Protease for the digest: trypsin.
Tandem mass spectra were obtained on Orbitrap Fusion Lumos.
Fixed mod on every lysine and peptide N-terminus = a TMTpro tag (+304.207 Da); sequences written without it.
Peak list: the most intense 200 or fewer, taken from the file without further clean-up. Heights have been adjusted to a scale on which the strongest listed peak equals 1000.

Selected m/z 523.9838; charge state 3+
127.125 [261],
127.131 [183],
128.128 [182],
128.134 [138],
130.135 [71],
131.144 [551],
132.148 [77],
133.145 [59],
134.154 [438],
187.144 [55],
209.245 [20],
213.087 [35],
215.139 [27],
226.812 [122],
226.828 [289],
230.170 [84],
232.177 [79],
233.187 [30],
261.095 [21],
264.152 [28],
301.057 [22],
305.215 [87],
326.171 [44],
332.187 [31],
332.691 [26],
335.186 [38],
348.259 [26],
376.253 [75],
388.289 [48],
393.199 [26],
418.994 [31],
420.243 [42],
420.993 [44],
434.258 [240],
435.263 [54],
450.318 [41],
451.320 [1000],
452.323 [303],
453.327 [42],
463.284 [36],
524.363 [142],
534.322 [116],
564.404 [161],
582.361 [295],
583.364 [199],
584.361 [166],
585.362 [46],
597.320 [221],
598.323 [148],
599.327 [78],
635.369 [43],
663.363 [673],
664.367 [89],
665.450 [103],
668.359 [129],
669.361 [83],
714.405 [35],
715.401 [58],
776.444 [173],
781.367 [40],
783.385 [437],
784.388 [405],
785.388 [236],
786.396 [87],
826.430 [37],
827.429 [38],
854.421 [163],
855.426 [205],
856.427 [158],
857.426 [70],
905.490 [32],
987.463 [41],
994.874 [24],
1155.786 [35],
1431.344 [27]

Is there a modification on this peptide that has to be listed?
Yes. Modification(s): deamidation on Q4.

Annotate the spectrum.
451.320 (y1), 564.404 (y2), 665.450 (y3), 376.253 (b1), 463.284 (b2), 534.322 (b3), 663.363 (b4), 776.444 (b5), 905.490 (b6), 348.259 (a1), 635.369 (a4), 187.144 (int TI-CO), 215.139 (int TI), 305.215 (cleaved tag), 127.125 (reporter), 127.131 (reporter), 128.128 (reporter), 128.134 (reporter), 130.135 (reporter), 131.144 (reporter), 132.148 (reporter), 133.145 (reporter), 134.154 (reporter), 452.323 (y1 13C), 453.327 (y1 13C2), 664.367 (b4 13C)

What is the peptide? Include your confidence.
1. ASAQ(deam)LETIK, 99%

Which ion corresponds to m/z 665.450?
The identity of the m/z 665.450 peak is y3: the last 3 residues (TIK), charge 1+.

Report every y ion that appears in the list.
y1, y2 and y3.

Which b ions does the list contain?
b1, b2, b3, b4, b5 and b6.